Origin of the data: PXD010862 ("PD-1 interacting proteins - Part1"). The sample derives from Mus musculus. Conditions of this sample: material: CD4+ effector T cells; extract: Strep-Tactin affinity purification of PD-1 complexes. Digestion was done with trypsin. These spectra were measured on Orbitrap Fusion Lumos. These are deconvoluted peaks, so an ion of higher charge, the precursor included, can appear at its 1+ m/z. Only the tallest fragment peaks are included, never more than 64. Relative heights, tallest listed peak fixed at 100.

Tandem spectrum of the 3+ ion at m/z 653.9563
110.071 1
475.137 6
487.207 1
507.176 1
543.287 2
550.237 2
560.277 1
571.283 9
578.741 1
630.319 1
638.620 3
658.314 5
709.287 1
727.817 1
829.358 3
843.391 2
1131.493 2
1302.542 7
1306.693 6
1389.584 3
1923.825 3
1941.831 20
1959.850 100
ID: [Gln->pyro-Glu]-QGSESIEFEGTPGDSTAHK 60%
Measured neutral mass: 1958.847 Da
Peak labels: y5 = 543.29, y6 = 658.31, b13 = 1302.54, precursor = 1959.85, H immonium = 110.07